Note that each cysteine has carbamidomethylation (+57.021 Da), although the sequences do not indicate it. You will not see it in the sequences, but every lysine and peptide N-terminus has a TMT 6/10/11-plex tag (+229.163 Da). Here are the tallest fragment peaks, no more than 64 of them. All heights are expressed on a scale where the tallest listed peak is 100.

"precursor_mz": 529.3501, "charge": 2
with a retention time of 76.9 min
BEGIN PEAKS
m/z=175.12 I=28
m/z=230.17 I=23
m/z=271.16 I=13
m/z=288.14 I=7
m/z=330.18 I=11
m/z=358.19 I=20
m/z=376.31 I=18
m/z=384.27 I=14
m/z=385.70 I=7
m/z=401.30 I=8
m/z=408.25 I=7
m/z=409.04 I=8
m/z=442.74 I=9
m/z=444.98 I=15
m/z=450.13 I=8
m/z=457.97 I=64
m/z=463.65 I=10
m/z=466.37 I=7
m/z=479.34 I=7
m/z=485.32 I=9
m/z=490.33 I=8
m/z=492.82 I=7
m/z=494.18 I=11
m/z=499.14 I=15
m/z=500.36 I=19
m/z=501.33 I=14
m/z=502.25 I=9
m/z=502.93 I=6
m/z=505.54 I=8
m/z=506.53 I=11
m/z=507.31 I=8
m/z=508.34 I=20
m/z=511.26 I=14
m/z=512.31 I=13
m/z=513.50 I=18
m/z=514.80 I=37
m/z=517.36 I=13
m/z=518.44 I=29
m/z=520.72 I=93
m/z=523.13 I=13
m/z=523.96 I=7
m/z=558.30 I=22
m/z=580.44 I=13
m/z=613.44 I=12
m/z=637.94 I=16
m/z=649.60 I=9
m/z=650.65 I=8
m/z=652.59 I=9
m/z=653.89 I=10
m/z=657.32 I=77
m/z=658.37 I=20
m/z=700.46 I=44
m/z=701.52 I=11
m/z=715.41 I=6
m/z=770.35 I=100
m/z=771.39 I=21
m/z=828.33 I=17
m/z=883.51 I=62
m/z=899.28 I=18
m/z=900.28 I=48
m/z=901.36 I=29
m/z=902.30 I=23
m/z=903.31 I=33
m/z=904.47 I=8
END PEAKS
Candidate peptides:
#1 QSLVLLR (very high, 99%)
Chemical formula: C45[13C]4H89N12[15N]O12
Calculated monoisotopic mass: 1056.6858 Da
Mass error: -0.2 ppm
Share of listed intensity explained: 45%
Bond coverage: 6 of 6
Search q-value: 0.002
Protein match: Protein FAM234B (FAM234B, A2RU67)
Measured neutral mass: 1056.686 Da
Order taken from the database: none
Peak identities:
770.35	b5
520.72	p-H2O++
657.32	b4
883.51	b6
700.46	y6
175.12	y1
558.30	b3
771.39	b5 iso1
358.19	b1
658.37	b4 iso1
500.36	y4
384.27	y3-NH3
271.16	y2-NH3
613.44	y5
330.18	a1
701.52	y6 iso1
401.30	y3
288.14	y2

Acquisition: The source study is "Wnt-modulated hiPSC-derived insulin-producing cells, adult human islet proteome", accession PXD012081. The sample is from Homo sapiens. The sample: run type: fraction series; material: hiPSC-derived pancreatic endocrine cells and adult pancreatic islets (mixed in TMT pool); extract: basic pH reversed-phase peptide fraction. Digestion of the proteins employed trypsin. Spectra were acquired by CID fragmentation; the instrument was Orbitrap Fusion. Low-resolution MS/MS; allow 0.5 m/z on fragment masses.